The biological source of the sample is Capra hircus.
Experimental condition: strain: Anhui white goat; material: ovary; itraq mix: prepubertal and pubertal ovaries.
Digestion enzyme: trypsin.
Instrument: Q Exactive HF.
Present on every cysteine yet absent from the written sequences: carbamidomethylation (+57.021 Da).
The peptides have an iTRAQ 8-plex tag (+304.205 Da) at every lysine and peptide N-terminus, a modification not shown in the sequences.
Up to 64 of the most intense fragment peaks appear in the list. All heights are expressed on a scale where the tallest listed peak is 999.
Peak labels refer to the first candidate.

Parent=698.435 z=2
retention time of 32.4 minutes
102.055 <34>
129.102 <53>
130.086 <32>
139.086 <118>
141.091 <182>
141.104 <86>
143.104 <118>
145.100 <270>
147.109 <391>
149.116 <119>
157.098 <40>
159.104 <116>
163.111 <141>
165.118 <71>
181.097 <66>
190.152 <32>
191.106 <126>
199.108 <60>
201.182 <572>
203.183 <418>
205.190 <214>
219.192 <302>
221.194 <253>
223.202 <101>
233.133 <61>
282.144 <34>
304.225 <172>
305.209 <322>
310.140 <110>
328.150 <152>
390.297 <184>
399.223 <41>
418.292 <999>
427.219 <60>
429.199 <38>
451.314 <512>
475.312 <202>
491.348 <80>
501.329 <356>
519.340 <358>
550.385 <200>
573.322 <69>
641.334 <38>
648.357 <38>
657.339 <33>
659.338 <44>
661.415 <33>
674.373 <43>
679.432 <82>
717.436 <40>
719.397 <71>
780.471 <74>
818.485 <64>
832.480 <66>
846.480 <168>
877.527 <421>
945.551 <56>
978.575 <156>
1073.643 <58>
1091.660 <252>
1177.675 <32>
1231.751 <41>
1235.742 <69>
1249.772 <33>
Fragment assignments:
451.314,y1 +K
550.385,y2 +V
679.432,y3 +E
780.471,y4 +T
877.527,y5 +P
978.575,y6 +T
418.292,b1 +L
519.340,b2 +T
717.436,b4 +PT
846.480,b5 +E
945.551,b6 +V
661.415,y3-H2O
501.329,b2-H2O
390.297,a1
491.348,a2
818.485,a5
328.150,int. PTE
427.219,int. PTEV
102.055,E immonium
305.209,cleaved tag
Plausible peptides: {"LTPTEVK": "very strong, 99%"}
Monoisotopic mass: 1394.8594 Da
Matched intensity: 45%
Bonds covered: 6 of 6
Order not shown by the fragments: none